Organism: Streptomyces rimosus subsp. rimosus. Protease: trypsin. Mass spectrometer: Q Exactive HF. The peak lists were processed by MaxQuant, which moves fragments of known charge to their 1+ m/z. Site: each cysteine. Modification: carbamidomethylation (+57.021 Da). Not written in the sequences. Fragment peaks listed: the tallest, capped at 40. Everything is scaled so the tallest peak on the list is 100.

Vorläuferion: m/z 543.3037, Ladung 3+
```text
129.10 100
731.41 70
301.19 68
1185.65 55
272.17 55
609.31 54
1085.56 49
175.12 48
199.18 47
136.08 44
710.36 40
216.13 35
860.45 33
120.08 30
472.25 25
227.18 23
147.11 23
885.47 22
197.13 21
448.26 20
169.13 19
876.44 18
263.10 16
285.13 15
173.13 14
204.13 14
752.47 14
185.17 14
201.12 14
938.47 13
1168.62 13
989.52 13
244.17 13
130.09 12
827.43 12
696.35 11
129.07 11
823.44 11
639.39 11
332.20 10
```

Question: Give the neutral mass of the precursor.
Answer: (m/z − 1.00728) × 3 = 1626.889 Da.

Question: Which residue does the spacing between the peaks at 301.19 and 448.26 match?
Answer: The spacing of 147.07 matches phenylalanine (F), whose residue mass is 147.07.

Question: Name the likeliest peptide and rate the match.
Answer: AGVSKPVLYQHFPGK, 0.99

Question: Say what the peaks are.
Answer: imm. F = 120.08, b2 = 129.07, y1-H2O = 129.10, y1-NH3 = 130.09, imm. Y = 136.08, y1 = 147.11, y2 = 204.13, y3 = 301.19, y4 = 448.26, b7 = 639.39, y6-NH3 = 696.35, b8 = 752.47, y7 = 876.44, y8 = 989.52, y10-NH3 = 1168.62, y10 = 1185.65

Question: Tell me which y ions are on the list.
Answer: y1, y2, y3, y4, y7, y8 and y10.